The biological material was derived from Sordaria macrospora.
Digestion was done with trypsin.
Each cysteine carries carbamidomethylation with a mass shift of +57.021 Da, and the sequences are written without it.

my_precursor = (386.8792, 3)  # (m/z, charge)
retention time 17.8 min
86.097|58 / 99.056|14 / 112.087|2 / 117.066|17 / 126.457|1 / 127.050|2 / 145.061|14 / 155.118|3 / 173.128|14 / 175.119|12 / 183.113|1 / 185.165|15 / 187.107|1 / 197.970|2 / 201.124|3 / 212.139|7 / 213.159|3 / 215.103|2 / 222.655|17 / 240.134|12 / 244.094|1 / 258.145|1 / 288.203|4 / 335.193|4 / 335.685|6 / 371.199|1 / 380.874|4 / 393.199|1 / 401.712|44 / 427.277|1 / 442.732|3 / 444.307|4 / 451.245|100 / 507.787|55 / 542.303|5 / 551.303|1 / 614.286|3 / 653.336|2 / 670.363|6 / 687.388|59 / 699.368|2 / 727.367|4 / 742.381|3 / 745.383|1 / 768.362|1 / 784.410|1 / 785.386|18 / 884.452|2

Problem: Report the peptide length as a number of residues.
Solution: It contains 10 residues.

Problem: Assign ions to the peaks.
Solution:
175.119  y1
288.203  y2
444.307  y3
222.655  y3^2+
687.388  y5
401.712  y6^2+
451.245  y7^2+
507.787  y8^2+
551.303  y9^2+
145.061  b2
258.145  b3
427.277  y3-17
542.303  y4-17
670.363  y5-17
335.193  y5-18^2+
335.685  y5-17^2+
784.410  y6-18
785.386  y6-17
393.199  y6-17^2+
884.452  y7-17
442.732  y7-17^2+
127.050  b2-18
240.134  b3-18
117.066  a2
380.874  prec-18^3+
173.128  int(SL-28)
183.113  int(SL-18)
185.165  int(LV-28)
187.107  int(VD-28)
201.124  int(SL)
213.159  int(LV)
215.103  int(VD)
244.094  int(DQ)
86.097  imm(L/I)
112.087  imm(R-17)

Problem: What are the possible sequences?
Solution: GSLVDQDRLR (secure)

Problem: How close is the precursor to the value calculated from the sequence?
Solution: The calculated m/z equals 386.8790; accordingly, the error equals +0.4 ppm.

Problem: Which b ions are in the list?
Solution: b2 and b3.